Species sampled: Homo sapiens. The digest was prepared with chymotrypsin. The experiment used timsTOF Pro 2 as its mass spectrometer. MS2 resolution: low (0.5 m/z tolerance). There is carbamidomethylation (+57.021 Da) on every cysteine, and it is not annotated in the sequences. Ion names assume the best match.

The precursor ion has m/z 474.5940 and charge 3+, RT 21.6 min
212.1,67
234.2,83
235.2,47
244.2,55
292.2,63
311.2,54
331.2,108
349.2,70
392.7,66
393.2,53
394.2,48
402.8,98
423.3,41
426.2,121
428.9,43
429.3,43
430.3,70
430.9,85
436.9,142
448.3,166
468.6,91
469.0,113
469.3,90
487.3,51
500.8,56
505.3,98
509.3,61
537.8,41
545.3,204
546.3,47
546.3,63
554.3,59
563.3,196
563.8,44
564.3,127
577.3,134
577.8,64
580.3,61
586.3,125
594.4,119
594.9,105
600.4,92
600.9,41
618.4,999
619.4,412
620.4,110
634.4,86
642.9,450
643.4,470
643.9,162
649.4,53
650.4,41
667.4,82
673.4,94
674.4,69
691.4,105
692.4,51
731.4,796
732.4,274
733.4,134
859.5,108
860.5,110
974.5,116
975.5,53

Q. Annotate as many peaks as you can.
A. y2 (292.2), y5 (618.4), y6 (731.4), y7 (859.5), y8 (974.5), y10 2+ (594.4), y11 2+ (642.9), b3 (349.2), b4 (448.3), b5 (563.3), b6 (691.4), b7 2+ (402.8), b9 2+ (509.3), y5-H2O (600.4), b3-H2O (331.2), b5-H2O (545.3), b6-H2O (673.4), precursor-H2O 3+ (469.0), y5 isotope (619.4), b6 isotope (692.4), y6 isotope (732.4), y8 isotope (975.5)

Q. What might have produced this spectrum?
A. {"HPNVDKLGRICL": "very strong, 99%"}